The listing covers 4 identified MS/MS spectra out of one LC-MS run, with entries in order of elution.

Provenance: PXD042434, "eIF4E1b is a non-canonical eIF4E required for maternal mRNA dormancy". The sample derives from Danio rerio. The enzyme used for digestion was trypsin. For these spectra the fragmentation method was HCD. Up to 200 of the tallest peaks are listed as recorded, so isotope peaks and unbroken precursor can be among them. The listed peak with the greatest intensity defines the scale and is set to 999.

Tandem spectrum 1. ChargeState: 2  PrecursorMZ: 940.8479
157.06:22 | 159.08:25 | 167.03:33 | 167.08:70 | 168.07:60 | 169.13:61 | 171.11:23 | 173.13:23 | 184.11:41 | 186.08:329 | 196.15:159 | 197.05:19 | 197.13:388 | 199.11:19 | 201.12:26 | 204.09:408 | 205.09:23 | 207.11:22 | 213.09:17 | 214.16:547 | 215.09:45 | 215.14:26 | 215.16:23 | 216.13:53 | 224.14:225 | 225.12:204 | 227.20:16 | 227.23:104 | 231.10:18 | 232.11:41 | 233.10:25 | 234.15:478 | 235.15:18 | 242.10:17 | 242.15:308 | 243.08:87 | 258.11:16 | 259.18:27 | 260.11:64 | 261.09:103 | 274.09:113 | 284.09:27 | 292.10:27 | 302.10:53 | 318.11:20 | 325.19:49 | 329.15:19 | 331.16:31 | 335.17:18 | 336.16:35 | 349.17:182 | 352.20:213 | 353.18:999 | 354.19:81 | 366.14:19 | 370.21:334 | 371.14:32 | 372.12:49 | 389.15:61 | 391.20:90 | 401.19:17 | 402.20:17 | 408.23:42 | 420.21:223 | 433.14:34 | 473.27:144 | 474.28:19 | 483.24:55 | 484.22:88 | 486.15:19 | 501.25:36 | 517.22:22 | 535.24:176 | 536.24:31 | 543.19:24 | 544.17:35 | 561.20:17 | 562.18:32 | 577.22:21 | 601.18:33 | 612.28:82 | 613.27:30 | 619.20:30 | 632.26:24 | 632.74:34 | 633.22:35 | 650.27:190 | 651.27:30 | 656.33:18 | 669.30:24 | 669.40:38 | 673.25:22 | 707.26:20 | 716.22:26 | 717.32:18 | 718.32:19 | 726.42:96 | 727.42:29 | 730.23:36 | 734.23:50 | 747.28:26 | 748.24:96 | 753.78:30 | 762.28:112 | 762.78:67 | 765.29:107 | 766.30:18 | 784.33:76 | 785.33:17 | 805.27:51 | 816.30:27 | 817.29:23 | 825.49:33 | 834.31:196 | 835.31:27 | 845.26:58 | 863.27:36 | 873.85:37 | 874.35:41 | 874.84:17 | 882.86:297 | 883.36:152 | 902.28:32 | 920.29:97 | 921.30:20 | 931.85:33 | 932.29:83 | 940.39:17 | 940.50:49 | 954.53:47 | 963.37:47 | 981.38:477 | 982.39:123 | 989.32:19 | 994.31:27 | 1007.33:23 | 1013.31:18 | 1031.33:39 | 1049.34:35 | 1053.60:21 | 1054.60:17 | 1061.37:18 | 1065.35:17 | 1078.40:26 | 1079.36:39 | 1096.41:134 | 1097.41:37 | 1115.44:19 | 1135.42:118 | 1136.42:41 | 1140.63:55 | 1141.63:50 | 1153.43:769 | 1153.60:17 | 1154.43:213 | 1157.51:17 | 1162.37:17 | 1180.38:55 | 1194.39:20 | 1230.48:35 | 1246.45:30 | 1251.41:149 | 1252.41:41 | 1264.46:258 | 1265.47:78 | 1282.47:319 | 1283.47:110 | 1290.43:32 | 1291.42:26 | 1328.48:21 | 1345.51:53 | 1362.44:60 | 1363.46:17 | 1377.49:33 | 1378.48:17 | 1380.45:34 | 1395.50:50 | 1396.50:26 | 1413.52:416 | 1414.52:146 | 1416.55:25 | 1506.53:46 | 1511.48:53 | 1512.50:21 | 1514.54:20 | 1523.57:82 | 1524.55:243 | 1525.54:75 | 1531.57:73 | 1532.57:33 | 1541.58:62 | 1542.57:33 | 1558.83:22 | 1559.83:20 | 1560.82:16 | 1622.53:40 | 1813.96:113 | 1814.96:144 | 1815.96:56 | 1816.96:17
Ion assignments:
- 234.15: y2
- 349.17: y3
- 420.21: y4
- 535.24: y5
- 650.27: y6
- 765.29: y7
- 932.29: y8
- 1079.36: y9
- 1194.39: y10
- 1251.41: y11
- 1380.45: y12
- 1511.48: y13
- 242.15: b2
- 370.21: b3
- 501.25: b4
- 216.13: y2-H2O
- 331.16: y3-H2O
- 402.20: y4-H2O
- 517.22: y5-H2O
- 632.26: y6-H2O
- 747.28: y7-H2O
- 834.31: y8-H3PO4
- 981.38: y9-H3PO4
- 1096.41: y10-H3PO4
- 1153.43: y11-H3PO4
- 577.22: y11-H3PO4^2
- 1282.47: y12-H3PO4
- 1362.44: y12-H2O
- 1413.52: y13-H3PO4
- 707.26: y13-H3PO4^2
- 1541.58: y14-H3PO4
- 1622.53: y14-NH3
- 224.14: b2-H2O
- 225.12: b2-NH3
- 352.20: b3-H2O
- 353.18: b3-NH3
- 483.24: b4-H2O
- 484.22: b4-NH3
- 612.28: b5-H2O
- 613.27: b5-NH3
- 669.30: b6-H2O
- 784.33: b7-H2O
- 214.16: a2
- 931.85: prec-H2O^2
- 232.11: QM-CO internal
- 233.10: ME-CO internal
- 243.08: ME-H2O internal
- 260.11: QM internal
- 261.09: ME internal
- 284.09: EGD-H2O internal
- 302.10: EGD internal
- 318.11: MEG internal
- 371.14: QME-H2O internal
- 389.15: QME internal
- 433.14: MEGD internal
- 215.16: a2 13C
- 235.15: y2 13C
- 354.19: b3-NH3 13C
- 536.24: y5 13C
- 651.27: y6 13C
- 766.30: y7 13C
- 785.33: b7-H2O 13C
- 835.31: y8-H3PO4 13C
- 982.39: y9-H3PO4 13C
- 1097.41: y10-H3PO4 13C
- 1154.43: y11-H3PO4 13C
- 1252.41: y11 13C
- 1283.47: y12-H3PO4 13C
- 1414.52: y13-H3PO4 13C
- 1512.50: y13 13C
- 1542.57: y14-H3PO4 13C
Call: QLQMEGDFS(ph)DDDADSK - 0.99
Chemical formula: C72H110N19O36PS

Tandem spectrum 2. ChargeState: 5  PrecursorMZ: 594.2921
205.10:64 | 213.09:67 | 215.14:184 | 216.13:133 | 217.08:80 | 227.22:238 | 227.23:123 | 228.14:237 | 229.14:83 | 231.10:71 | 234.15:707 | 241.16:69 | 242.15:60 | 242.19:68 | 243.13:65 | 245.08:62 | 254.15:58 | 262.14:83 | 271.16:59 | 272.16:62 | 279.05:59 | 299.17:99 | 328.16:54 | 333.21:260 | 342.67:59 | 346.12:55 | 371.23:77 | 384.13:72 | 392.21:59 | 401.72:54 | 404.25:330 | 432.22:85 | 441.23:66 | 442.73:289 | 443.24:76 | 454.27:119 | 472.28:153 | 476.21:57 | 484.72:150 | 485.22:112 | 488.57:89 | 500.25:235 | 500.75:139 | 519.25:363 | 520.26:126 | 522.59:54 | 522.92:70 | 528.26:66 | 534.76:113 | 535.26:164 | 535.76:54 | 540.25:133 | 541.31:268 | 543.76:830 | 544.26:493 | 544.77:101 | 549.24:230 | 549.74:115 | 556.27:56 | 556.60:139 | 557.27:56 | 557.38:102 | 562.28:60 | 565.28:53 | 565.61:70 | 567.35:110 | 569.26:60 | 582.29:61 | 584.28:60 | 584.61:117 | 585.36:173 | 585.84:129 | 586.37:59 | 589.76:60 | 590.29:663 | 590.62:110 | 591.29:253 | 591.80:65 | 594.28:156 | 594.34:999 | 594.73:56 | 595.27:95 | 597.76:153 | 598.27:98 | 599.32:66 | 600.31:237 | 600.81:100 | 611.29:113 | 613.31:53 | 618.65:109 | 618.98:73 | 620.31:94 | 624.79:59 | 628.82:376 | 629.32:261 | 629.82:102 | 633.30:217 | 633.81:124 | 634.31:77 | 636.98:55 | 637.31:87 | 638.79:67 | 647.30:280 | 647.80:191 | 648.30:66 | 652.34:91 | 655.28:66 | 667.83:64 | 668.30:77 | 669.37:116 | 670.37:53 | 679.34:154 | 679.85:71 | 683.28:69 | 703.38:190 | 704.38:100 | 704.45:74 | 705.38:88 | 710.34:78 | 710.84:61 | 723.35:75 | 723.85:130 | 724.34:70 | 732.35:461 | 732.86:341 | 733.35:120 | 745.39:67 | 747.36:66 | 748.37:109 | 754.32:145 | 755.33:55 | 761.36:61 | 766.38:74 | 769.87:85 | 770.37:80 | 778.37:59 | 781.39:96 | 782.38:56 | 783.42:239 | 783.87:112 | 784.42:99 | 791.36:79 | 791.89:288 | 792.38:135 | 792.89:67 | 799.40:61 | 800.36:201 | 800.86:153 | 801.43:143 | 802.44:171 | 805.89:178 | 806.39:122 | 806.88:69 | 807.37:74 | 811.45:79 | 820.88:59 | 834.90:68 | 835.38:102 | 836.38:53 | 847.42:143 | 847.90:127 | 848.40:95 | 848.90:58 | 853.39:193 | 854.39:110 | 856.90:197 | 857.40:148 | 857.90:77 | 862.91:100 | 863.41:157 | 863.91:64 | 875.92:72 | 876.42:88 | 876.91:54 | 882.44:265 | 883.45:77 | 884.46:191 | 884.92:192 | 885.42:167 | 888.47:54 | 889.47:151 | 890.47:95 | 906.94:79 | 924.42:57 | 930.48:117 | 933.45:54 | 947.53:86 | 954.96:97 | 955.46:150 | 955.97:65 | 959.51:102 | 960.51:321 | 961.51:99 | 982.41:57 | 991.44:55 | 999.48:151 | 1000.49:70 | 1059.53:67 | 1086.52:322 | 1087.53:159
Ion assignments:
- 234.15: y2
- 333.21: y3
- 404.25: y4
- 541.31: y5
- 271.16: y5^2
- 669.37: y6
- 783.42: y7
- 392.21: y7^2
- 884.46: y8
- 442.73: y8^2
- 500.25: y9^2
- 1086.52: y10
- 543.76: y10^2
- 600.31: y11^2
- 628.82: y12^2
- 679.34: y13^2
- 781.39: y15^2
- 242.19: b2
- 371.23: b3
- 472.28: b4
- 585.36: b5
- 484.72: b8^2
- 549.24: b9^2
- 597.76: b10^2
- 647.30: b11^2
- 732.35: b13^2
- 805.89: b14^2
- 884.92: b16^2
- 216.13: y2-H2O
- 652.34: y6-NH3
- 766.38: y7-NH3
- 534.76: y10-H2O^2
- 620.31: y12-NH3^2
- 454.27: b4-H2O
- 567.35: b5-H2O
- 476.21: b8-NH3^2
- 638.79: b11-NH3^2
- 723.35: b13-H2O^2
- 723.85: b13-NH3^2
- 847.90: b15-NH3^2
- 875.92: b16-H2O^2
- 205.10: GF internal
- 213.09: ET-H2O internal
- 215.14: TI internal
- 217.08: DT internal
- 231.10: ET internal
- 243.13: LE internal
- 245.08: DE internal
- 254.15: TGL-H2O internal
- 272.16: TGL internal
- 443.24: y8^2 13C
- 485.22: b8^2 13C
- 500.75: y9^2 13C
- 544.26: y10^2 13C
- 544.77: y10^2 13C2
- 549.74: b9^2 13C
- 586.37: b5 13C
- 598.27: b10^2 13C
- 600.81: y11^2 13C
- 629.32: y12^2 13C
- 629.82: y12^2 13C2
- 647.80: b11^2 13C
- 648.30: b11^2 13C2
- 679.85: y13^2 13C
- 724.34: b13-NH3^2 13C
- 732.86: b13^2 13C
- 733.35: b13^2 13C2
- 784.42: y7 13C
- 806.39: b14^2 13C
- 848.40: b15-NH3^2 13C
- 848.90: b15-NH3^2 13C2
- 876.42: b16-H2O^2 13C
- 876.91: b16-H2O^2 13C2
- 885.42: b16^2 13C
- 1087.53: y10 13C
Call: KLETITEDEPVLGFTGLSDTNQHAVSK with a calcium ion in place of two protons (+37.947 Da); the site is not settled - 0.90

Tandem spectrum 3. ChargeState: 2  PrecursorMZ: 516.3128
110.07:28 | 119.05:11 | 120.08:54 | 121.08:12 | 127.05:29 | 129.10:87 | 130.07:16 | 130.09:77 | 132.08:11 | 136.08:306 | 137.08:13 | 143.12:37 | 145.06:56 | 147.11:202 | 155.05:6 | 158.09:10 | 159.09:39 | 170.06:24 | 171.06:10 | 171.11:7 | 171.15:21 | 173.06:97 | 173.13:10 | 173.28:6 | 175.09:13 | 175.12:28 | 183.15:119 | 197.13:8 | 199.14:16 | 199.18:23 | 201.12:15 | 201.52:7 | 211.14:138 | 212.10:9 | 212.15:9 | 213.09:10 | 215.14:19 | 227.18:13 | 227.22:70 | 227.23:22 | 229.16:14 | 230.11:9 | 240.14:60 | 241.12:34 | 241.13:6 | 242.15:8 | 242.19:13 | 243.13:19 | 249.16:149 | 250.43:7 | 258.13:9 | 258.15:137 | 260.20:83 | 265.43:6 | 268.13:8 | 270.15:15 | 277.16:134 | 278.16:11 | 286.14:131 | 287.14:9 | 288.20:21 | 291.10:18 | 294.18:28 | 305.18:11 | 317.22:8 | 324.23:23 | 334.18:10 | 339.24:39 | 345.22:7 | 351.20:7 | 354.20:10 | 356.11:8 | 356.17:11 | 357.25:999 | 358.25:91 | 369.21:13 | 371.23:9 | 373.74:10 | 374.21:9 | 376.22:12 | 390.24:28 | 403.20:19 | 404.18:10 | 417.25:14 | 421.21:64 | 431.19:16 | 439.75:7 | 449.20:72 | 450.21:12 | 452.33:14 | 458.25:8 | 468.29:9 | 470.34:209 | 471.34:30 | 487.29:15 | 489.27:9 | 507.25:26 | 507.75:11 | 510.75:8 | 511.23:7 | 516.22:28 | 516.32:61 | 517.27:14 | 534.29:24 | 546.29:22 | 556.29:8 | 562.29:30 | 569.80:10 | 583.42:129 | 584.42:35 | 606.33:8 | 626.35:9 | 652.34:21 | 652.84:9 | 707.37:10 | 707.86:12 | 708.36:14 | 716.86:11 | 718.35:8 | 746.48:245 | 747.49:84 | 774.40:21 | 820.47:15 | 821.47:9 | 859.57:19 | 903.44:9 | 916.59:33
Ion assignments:
- 147.11: y1
- 260.20: y2
- 357.25: y3
- 470.34: y4
- 583.42: y5
- 746.48: y6
- 373.74: y6^2
- 859.57: y7
- 916.59: y8
- 173.06: b2
- 286.14: b3
- 449.20: b4
- 562.29: b5
- 129.10: y1-H2O
- 130.09: y1-NH3
- 242.19: y2-H2O
- 339.24: y3-H2O
- 452.33: y4-H2O
- 155.05: b2-H2O
- 268.13: b3-H2O
- 431.19: b4-H2O
- 145.06: a2
- 258.15: a3
- 421.21: a4
- 534.29: a5
- 143.12: GL-CO internal
- 171.11: GL internal
- 183.15: IP-CO internal
- 199.18: II-CO internal
- 211.14: IP internal
- 227.18: II internal
- 249.16: LY-CO internal
- 277.16: LY internal
- 324.23: IIP internal
- 334.18: GLY internal
- 390.24: LYI internal
- 487.29: YIIP internal
- 136.08: imm. Y
- 137.08: imm. Y 13C
- 212.15: IP internal 13C
- 278.16: LY internal 13C
- 287.14: b3 13C
- 358.25: y3 13C
- 450.21: b4 13C
- 471.34: y4 13C
- 584.42: y5 13C
- 747.49: y6 13C
Call: N(deam)GLYIIPLK - 0.99
Chemical formula: C50H82N10O13

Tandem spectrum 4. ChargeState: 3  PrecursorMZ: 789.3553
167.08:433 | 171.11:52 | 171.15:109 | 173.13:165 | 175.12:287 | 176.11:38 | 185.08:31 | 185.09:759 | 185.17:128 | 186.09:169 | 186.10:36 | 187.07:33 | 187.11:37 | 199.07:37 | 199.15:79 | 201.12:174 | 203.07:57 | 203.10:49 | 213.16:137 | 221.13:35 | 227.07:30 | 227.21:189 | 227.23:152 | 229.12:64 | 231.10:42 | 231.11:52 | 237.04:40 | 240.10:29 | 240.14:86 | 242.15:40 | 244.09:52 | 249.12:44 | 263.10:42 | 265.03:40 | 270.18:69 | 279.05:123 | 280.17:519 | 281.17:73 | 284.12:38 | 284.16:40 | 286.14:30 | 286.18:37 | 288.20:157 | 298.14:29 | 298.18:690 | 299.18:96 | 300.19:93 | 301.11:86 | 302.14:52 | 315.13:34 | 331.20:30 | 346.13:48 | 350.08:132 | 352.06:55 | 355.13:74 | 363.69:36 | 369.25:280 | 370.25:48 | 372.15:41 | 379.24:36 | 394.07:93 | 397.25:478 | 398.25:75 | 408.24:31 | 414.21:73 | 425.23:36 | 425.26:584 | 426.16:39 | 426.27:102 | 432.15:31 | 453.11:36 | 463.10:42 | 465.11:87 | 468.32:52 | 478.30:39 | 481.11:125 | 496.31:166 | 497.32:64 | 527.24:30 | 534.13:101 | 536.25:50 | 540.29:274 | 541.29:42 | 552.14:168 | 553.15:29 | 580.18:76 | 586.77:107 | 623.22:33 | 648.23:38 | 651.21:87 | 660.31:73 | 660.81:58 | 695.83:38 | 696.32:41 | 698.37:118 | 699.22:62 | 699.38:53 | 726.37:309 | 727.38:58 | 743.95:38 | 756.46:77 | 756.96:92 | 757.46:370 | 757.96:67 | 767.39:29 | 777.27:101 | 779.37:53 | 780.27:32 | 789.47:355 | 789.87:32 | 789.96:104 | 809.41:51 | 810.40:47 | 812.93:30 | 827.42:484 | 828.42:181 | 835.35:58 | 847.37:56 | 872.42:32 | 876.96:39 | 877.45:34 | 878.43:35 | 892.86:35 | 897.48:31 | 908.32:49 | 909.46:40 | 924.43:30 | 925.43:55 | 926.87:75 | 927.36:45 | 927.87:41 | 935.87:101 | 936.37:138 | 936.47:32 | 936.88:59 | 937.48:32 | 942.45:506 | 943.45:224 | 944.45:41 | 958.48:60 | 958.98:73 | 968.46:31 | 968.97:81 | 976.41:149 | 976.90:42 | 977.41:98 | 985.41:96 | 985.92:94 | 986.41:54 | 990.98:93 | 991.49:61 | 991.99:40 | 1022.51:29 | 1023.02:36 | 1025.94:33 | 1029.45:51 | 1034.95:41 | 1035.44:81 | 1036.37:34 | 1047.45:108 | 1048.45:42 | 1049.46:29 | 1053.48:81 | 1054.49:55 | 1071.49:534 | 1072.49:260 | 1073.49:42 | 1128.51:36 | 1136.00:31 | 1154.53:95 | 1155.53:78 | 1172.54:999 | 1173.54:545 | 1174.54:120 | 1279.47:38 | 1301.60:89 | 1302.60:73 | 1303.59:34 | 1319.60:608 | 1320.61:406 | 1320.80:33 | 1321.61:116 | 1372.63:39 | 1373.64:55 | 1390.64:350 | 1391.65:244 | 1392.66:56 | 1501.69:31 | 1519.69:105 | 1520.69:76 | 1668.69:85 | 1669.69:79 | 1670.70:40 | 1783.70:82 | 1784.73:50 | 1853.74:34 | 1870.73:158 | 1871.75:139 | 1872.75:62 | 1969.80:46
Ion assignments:
- 175.12: y1
- 288.20: y2
- 425.26: y3
- 540.29: y4
- 726.37: y5
- 363.69: y5^2
- 827.42: y6
- 414.21: y6^2
- 942.45: y7
- 1071.49: y8
- 536.25: y8^2
- 1172.54: y9
- 586.77: y9^2
- 1319.60: y10
- 660.31: y10^2
- 1390.64: y11
- 695.83: y11^2
- 1519.69: y12
- 1668.69: y13
- 1783.70: y14
- 1870.73: y15
- 935.87: y15^2
- 1969.80: y16
- 985.41: y16^2
- 1034.95: y17^2
- 185.09: b2
- 298.18: b3
- 397.25: b4
- 496.31: b5
- 698.37: b7
- 847.37: b8
- 976.41: b9
- 1047.45: b10
- 408.24: y3-NH3
- 809.41: y6-H2O
- 810.40: y6-NH3
- 924.43: y7-H2O
- 1053.48: y8-H2O
- 527.24: y8-H2O^2
- 1154.53: y9-H2O
- 1301.60: y10-H2O
- 1372.63: y11-H2O
- 926.87: y15-H2O^2
- 976.90: y16-NH3^2
- 1025.94: y17-H2O^2
- 167.08: b2-H2O
- 280.17: b3-H2O
- 379.24: b4-H2O
- 478.30: b5-H2O
- 1029.45: b10-H2O
- 270.18: a3
- 369.25: a4
- 468.32: a5
- 171.15: VV-CO internal
- 173.13: SI-CO internal
- 185.17: IV-CO internal
- 187.11: VS internal
- 199.15: VV internal
- 201.12: SI internal
- 203.07: SD internal
- 203.10: TE-CO internal
- 213.16: IV internal
- 221.13: FT-CO internal
- 231.10: TE internal
- 231.11: FT-H2O internal
- 237.04: DC[+45.9877]-CO internal
- 249.12: FT internal
- 265.03: DC[+45.9877] internal
- 279.05: C[+45.9877]E internal
- 284.12: VSD-H2O internal
- 286.18: VVS internal
- 300.19: SIV internal
- 302.14: VSD internal
- 346.13: TED internal
- 350.08: C[+45.9877]EA internal
- 352.06: SDC[+45.9877] internal
- 394.07: DC[+45.9877]E internal
- 465.11: DC[+45.9877]EA internal
- 481.11: SDC[+45.9877]E internal
- 186.10: b2 13C
- 281.17: b3-H2O 13C
- 299.18: b3 13C
- 370.25: a4 13C
- 398.25: b4 13C
- 426.27: y3 13C
- 497.32: b5 13C
- 541.29: y4 13C
- 660.81: y10^2 13C
- 696.32: y11^2 13C
- 699.38: b7 13C
- 727.38: y5 13C
- 828.42: y6 13C
- 936.37: y15^2 13C
- 936.88: y15^2 13C2
- 943.45: y7 13C
- 944.45: y7 13C2
- 977.41: b9 13C
- 985.92: y16^2 13C
- 986.41: y16^2 13C2
- 1035.44: y17^2 13C
- 1048.45: b10 13C
- 1049.46: b10 13C2
- 1072.49: y8 13C
- 1073.49: y8 13C2
- 1155.53: y9-H2O 13C
- 1173.54: y9 13C
- 1174.54: y9 13C2
- 1302.60: y10-H2O 13C
- 1320.61: y10 13C
- 1321.61: y10 13C2
- 1373.64: y11-H2O 13C
- 1391.65: y11 13C
- 1392.66: y11 13C2
- 1520.69: y12 13C
- 1669.69: y13 13C
- 1670.70: y13 13C2
Call: PSIVVSDC[+45.9877]EAFTEDTWDHIR - 0.90